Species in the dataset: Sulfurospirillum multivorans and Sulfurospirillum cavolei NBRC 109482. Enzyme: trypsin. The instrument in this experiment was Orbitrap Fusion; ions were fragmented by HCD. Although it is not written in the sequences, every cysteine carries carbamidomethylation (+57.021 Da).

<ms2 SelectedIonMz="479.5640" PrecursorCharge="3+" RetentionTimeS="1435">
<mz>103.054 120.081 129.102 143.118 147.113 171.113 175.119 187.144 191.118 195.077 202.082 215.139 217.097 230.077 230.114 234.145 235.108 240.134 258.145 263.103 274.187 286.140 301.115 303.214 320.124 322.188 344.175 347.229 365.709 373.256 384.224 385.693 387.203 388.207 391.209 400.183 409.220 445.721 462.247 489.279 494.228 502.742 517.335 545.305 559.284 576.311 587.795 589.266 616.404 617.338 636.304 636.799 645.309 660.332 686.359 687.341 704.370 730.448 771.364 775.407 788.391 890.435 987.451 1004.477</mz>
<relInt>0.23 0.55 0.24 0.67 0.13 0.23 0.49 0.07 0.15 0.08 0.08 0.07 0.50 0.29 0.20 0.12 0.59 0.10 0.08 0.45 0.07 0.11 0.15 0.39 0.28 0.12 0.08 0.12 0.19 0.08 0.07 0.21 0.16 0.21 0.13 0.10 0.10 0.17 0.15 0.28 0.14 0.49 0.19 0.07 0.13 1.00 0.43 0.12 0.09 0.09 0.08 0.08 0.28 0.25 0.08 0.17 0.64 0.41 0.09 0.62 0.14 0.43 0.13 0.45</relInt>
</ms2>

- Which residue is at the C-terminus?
  Arginine, i.e. R.

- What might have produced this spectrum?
  FDGLNDAQSGEKR [0.99]

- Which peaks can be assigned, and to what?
  y5+ 576.31
int. GL-CO 143.12
y6+ 704.37
y7+ 775.41
a2+ 235.11
F immonium 120.08
y9++ 502.74
y1+ 175.12
y9+ 1004.48
b2+ 263.10
y11++ 587.80
y8+ 890.44
y2+ 303.21
int. ND 230.08
y4+ 489.28
b3+ 320.12
y12++ 645.31
int. GL 171.11
y7++ 388.21
y6-NH3+ 687.34
y8++ 445.72
int. NDA 301.12
y9-NH3++ 494.23
y10++ 559.28
y9-NH3+ 987.45
int. DGL 286.14
int. EK-H2O 240.13
int. DGLN 400.18
y12-NH3++ 636.80
y6-H2O+ 686.36
int. ND-CO 202.08
int. EK 258.15
y6-NH3++ 344.18
y12-H2O++ 636.30

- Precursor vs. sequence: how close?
  The calculated m/z is 479.5637, so the error is +0.7 ppm.